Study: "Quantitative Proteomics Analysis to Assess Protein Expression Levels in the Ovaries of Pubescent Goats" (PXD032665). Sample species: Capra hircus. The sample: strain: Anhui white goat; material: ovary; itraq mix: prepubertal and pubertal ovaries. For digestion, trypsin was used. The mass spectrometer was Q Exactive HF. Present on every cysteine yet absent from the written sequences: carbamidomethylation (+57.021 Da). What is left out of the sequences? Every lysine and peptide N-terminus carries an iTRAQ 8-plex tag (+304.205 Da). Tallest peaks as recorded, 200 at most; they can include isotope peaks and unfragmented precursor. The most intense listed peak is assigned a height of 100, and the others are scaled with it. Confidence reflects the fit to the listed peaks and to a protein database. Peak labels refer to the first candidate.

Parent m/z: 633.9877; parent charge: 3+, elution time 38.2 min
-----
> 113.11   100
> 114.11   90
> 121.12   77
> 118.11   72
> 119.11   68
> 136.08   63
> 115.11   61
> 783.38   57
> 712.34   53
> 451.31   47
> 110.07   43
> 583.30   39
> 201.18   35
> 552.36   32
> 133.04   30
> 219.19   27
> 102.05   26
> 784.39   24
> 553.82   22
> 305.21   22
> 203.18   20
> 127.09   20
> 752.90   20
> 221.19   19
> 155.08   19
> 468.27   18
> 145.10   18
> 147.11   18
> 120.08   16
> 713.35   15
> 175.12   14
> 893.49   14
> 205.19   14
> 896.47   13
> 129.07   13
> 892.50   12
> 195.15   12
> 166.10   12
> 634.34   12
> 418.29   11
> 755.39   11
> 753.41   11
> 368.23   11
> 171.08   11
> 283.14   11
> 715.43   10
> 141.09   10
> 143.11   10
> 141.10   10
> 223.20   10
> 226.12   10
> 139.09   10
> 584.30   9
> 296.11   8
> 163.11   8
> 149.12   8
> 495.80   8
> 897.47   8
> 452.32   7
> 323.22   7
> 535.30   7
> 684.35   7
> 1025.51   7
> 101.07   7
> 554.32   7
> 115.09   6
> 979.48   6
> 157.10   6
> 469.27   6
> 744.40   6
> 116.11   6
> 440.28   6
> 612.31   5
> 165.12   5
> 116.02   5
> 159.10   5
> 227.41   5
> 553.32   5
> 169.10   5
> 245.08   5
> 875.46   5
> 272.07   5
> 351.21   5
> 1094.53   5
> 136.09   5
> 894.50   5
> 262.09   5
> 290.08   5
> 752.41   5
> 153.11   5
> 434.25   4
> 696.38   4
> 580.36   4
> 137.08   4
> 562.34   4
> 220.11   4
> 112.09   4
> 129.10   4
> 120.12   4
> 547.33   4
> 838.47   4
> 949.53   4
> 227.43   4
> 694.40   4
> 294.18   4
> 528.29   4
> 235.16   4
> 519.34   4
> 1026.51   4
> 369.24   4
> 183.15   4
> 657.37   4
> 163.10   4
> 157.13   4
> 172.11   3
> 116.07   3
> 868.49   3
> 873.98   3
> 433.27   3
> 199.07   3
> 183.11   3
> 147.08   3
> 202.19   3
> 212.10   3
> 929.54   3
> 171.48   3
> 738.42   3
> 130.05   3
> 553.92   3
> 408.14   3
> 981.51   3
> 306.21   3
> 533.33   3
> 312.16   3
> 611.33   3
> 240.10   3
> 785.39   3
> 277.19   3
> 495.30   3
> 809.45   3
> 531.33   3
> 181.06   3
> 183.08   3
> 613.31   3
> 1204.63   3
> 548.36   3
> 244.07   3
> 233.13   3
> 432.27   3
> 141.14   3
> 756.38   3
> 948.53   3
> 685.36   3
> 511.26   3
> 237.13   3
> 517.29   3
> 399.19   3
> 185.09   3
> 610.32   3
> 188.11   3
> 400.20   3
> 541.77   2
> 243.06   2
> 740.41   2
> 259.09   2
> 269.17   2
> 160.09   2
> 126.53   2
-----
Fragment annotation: 451.31: y1 +K | 552.36: y2 +T | 715.43: y3 +Y | 875.46: y4 +C | 468.27: b1 +Y | 583.30: b2 +D | 712.34: b3 +E | 783.38: b4 +A | 896.47: b5 +I | 1025.51: b6 +E | 440.28: a1 | 684.35: a3 | 755.39: a4 | 102.05: imm E | 133.04: imm C(cam) | 136.08: imm Y | 113.11: reporter ion | 114.11: reporter ion | 115.11: reporter ion | 116.11: reporter ion | 118.11: reporter ion | 119.11: reporter ion | 120.12: reporter ion | 121.12: reporter ion | 137.08: imm Y iso1 | 452.32: y1 iso1 | 469.27: b1 iso1 | 584.30: b2 iso1 | 713.35: b3 iso1 | 784.39: b4 iso1 | 785.39: b4 iso2 | 897.47: b5 iso1 | 1026.51: b6 iso1
Candidates, best first: {"YDEAIECYTK": "99%"}
Mods: only the fixed ones
Molecular formula: C70[13C]14H130N18[15N]2O27S
Theoretical neutral mass: 1898.9545 Da
Matched intensity: 52%